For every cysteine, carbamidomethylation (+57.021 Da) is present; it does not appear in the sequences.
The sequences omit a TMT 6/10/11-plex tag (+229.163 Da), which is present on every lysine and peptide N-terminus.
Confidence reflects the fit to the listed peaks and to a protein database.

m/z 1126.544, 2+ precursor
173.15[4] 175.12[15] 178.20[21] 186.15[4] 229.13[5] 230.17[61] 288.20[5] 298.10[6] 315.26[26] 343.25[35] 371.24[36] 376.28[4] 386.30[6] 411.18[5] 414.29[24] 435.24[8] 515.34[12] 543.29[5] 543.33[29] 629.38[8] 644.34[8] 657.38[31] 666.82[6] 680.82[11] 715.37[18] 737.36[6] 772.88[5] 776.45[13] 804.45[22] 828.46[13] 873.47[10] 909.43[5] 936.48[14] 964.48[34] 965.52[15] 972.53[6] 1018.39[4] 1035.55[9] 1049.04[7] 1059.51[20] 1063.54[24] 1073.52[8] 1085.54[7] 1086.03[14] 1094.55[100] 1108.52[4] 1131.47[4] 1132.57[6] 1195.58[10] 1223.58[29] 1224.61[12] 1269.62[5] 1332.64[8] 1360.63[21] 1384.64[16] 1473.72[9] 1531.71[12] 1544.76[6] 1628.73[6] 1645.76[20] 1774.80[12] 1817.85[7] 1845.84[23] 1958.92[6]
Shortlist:
  LAENFCVCHLATGDM[+15.9949]LR [99%]
Elemental formula: C92[13C]4H155N26[15N]O29S3 | Calculated monoisotopic mass: 2251.0751 Da | Cleavages seen: 14 of 16 | Protein: Adenylate kinase 2, mitochondrial (Ak2, Q9WTP6) | Protein positions: 35-51 | Organism: Mus musculus | Precursor neutral mass: 2251.073 Da | Stretches of unproven order: T12-D14
Assignments:
173.15[4](unassigned) 175.12[15](y1) 178.20[21](unassigned) 186.15[4](unassigned) 229.13[5](unassigned) 230.17[61](whole tag) 288.20[5](y2) 298.10[6](unassigned) 315.26[26](a1) 343.25[35](b1) 371.24[36](y3-64) 376.28[4](unassigned) 386.30[6](a2) 411.18[5](internal-CHL) 414.29[24](b2) 435.24[8](y3) 515.34[12](a3) 543.29[5](y5-64) 543.33[29](b3) 629.38[8](a4) 644.34[8](y6-64) 657.38[31](b4) 666.82[6](unassigned) 680.82[11](b9^2+) 715.37[18](y7-64) 737.36[6](b10^2+) 772.88[5](b11^2+) 776.45[13](a5) 804.45[22](b5) 828.46[13](y8-64) 873.47[10](unassigned) 909.43[5](b14^2+) 936.48[14](a6) 964.48[34](b6) 965.52[15](y9-64) 972.53[6](unassigned) 1018.39[4](unassigned) 1035.55[9](a7) 1049.04[7](unassigned) 1059.51[20](unassigned) 1063.54[24](b7) 1073.52[8](unassigned) 1085.54[7](unassigned) 1086.03[14](unassigned) 1094.55[100](parent-64^2+) 1108.52[4](unassigned) 1131.47[4](unassigned) 1132.57[6](unassigned) 1195.58[10](a8) 1223.58[29](b8) 1224.61[12](y11-64) 1269.62[5](unassigned) 1332.64[8](a9) 1360.63[21](b9) 1384.64[16](y12-64) 1473.72[9](b10) 1531.71[12](y13-64) 1544.76[6](b11) 1628.73[6](unassigned) 1645.76[20](y14-64) 1774.80[12](y15-64) 1817.85[7](b14) 1845.84[23](y16-64) 1958.92[6](unassigned)

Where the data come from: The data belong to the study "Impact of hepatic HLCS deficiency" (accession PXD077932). Sample: Mus musculus. Experimental condition: run type: fraction series; material: liver; genotype: Hlcs floxed; time: 24 h fasted; tmt mix: eGFP-injected control and iCre-injected Hlcs liver knockout; fraction: 4. The sample was digested using trypsin. Instrument = Orbitrap Fusion Lumos; fragmentation = HCD.